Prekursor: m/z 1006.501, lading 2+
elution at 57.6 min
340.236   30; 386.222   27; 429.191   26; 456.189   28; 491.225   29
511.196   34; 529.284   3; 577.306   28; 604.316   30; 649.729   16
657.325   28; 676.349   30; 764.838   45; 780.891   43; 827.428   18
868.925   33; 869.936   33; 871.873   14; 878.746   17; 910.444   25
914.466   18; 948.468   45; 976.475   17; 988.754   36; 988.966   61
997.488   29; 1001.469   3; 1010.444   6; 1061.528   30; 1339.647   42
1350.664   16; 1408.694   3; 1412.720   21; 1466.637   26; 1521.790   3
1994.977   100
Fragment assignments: y13 1408.694; y14 1521.790; y16++ 868.925; b4 491.225; b5 604.316; b9 976.475; b6-H2O 657.325; b8-H2O 827.428; p-H2O++ 997.488
Putative peptide: QFNTIAGLMEGTARPDYK
Assignment confidence: 60%
Runners-up: none of these (40%)
Measured neutral mass: 2010.987 Da

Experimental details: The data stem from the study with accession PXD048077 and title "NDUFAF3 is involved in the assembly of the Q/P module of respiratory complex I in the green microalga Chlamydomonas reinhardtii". The sample was sourced from Chlamydomonas reinhardtii. Digest: trypsin. Spectra were acquired on Q Exactive.